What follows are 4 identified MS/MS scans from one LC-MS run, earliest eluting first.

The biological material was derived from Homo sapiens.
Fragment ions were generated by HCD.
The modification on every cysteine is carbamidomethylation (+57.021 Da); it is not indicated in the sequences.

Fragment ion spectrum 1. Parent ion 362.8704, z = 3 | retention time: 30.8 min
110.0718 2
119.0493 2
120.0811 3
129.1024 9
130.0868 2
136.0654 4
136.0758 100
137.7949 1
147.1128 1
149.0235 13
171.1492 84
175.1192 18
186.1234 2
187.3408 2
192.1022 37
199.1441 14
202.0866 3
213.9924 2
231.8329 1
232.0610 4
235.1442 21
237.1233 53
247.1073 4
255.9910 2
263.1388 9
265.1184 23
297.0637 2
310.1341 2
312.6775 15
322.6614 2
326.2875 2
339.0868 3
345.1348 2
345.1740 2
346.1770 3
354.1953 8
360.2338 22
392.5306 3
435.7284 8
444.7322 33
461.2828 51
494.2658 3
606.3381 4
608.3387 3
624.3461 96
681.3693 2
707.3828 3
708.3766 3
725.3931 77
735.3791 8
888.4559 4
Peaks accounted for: {"175.1192": "y1 +R", "360.2338": "y3 +GK", "461.2828": "y4 +T", "624.3461": "y5 +Y", "312.6775": "y5^2", "725.3931": "y6 +T", "888.4559": "y7 +Y", "444.7322": "y7^2", "494.2658": "y8^2 +V", "199.1441": "b2 +VV", "606.3381": "y5-18", "707.3828": "y6-18", "354.1953": "y6-18^2", "435.7284": "y7-18^2", "171.1492": "a2", "186.1234": "int(GK)", "235.1442": "int(VY-28)", "237.1233": "int(YT-28)", "247.1073": "int(YT-18)", "263.1388": "int(VY)", "265.1184": "int(YT)", "136.0758": "immonium Y"}
Best hit: VVYTYTGKR
Estimated probability: 99%
Chemical formula: C50H79N13O14
Calculated monoisotopic mass: 1085.5869 Da
Error: +2.2 ppm
Cleavages seen: 7 of 8
Order not fixed by the main ion series: G7-K8

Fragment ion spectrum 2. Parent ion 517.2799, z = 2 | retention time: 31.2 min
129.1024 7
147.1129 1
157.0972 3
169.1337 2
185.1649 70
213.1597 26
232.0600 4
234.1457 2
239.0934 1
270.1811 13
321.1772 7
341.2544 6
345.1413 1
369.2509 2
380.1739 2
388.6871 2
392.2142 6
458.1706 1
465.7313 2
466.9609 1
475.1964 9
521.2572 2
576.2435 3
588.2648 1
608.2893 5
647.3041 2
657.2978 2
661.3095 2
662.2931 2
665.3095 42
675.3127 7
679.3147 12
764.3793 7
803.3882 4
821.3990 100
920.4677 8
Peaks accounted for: {"147.1129": "y1 +K", "234.1457": "y2 +S", "321.1772": "y3 +S", "392.2142": "y4 +A", "521.2572": "y5 +E", "608.2893": "y6 +S", "665.3095": "y7 +G", "764.3793": "y8 +V", "821.3990": "y9 +G", "920.4677": "y10 +V", "213.1597": "b2 +LV", "270.1811": "b3 +G", "369.2509": "b4 +V", "129.1024": "y1-18", "647.3041": "y7-18", "803.3882": "y9-18", "185.1649": "a2", "341.2544": "a4", "157.0972": "int(VG)", "345.1413": "int(GSEA)"}
Best hit: LVGVGSEASSK
Estimated probability: 99%
Chemical formula: C43H76N12O17
Calculated monoisotopic mass: 1032.5451 Da
Error: +0.1 ppm
Cleavages seen: 10 of 10
Order not fixed by the main ion series: none

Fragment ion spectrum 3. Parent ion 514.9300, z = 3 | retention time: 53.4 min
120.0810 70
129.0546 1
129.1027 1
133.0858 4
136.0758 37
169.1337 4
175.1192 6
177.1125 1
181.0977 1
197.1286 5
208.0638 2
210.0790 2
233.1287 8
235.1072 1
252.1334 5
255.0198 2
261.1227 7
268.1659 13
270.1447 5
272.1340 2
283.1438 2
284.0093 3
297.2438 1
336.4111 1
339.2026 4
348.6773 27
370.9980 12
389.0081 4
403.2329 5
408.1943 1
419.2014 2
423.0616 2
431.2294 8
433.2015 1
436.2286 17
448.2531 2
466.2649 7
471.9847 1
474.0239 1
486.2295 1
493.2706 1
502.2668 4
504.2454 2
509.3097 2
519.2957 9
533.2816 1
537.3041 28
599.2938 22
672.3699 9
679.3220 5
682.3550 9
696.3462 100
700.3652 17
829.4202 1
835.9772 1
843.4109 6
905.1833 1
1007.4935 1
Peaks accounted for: {"175.1192": "y1 +R", "436.2286": "y3 +FN", "599.2938": "y4 +Y", "696.3462": "y5 +P", "348.6773": "y5^2", "843.4109": "y6 +F", "270.1447": "b3 +PTA", "466.2649": "b5 +PV", "537.3041": "b6 +A", "700.3652": "b7 +Y", "272.1340": "y2-17", "419.2014": "y3-17", "679.3220": "y5-17", "181.0977": "b2-18", "252.1334": "b3-18", "448.2531": "b5-18", "519.2957": "b6-18", "682.3550": "b7-18", "829.4202": "b8-18", "509.3097": "a6", "672.3699": "a7", "169.1337": "int(PV-28)", "197.1286": "int(PV)", "233.1287": "int(PY-28)", "235.1072": "int(AY)", "261.1227": "int(PY)", "268.1659": "int(APV)", "339.2026": "int(APVA)", "408.1943": "int(YFP)", "431.2294": "int(PVAY)", "120.0810": "immonium F", "136.0758": "immonium Y"}
Best hit: PTAPVAYFPYFNR
Estimated probability: 99%
Chemical formula: C76H103N17O18
Calculated monoisotopic mass: 1541.7667 Da
Error: +1.0 ppm
Cleavages seen: 8 of 12
Order not fixed by the main ion series: P1-A3, P4-V5, F11-N12

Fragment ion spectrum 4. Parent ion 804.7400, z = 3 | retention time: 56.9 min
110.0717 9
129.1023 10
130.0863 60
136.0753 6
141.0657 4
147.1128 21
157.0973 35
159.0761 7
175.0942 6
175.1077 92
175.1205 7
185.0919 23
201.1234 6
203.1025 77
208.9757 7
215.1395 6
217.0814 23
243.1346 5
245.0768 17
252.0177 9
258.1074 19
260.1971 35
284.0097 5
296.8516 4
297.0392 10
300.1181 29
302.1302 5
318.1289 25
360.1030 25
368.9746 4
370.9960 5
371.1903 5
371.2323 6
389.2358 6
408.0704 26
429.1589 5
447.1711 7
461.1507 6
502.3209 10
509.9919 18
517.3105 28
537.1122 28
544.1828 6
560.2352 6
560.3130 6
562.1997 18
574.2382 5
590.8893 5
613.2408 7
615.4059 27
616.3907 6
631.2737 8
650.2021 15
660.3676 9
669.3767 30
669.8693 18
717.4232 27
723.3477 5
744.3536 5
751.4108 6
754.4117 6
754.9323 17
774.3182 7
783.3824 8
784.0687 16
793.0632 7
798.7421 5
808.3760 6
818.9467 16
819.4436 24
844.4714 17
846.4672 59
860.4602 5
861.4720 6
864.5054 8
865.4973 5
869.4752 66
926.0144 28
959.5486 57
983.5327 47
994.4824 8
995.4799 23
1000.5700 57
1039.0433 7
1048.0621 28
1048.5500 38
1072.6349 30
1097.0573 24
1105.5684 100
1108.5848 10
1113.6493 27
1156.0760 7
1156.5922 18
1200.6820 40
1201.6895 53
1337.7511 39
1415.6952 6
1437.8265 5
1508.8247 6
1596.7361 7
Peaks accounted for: {"147.1128": "y1 +K", "260.1971": "y2 +I", "389.2358": "y3 +E", "502.3209": "y4 +L", "615.4059": "y5 +I", "844.4714": "y7 +ND", "1000.5700": "y9 +GV", "1113.6493": "y10 +L", "1200.6820": "y11 +S", "1337.7511": "y12 +H", "669.3767": "y12^2", "818.9467": "y15^2 +EAV", "869.4752": "y16^2 +T", "926.0144": "y17^2 +L", "983.5327": "y18^2 +D", "1048.0621": "y19^2 +E", "1105.5684": "y20^2 +D", "1156.0760": "y21^2 +T", "203.1025": "b2 +TT", "318.1289": "b3 +D", "447.1711": "b4 +E", "562.1997": "b5 +D", "129.1023": "y1-18", "130.0863": "y1-17", "371.2323": "y3-18", "660.3676": "y12-18^2", "860.4602": "y16-18^2", "1039.0433": "y19-18^2", "1097.0573": "y20-17^2", "185.0919": "b2-18", "300.1181": "b3-18", "429.1589": "b4-18", "544.1828": "b5-18", "175.1077": "a2", "798.7421": "precursor-18^3", "157.0973": "int(GV)", "201.1234": "int(SL)", "215.1395": "int(LT)", "217.0814": "int(TD)", "243.1346": "int(LE)", "245.0768": "int(DE)", "360.1030": "int(DED)", "461.1507": "int(TDED)", "110.0717": "immonium H", "819.4436": "y15^2 isotope", "1201.6895": "y11 isotope"}
Best hit: TTDEDLTEAVHSLGVNDILEIK
Estimated probability: 99%
Chemical formula: C103H170N26O40
Calculated monoisotopic mass: 2411.2068 Da
Error: -3.6 ppm
Cleavages seen: 17 of 21
Order not fixed by the main ion series: E8-V10, G14-V15, N16-D17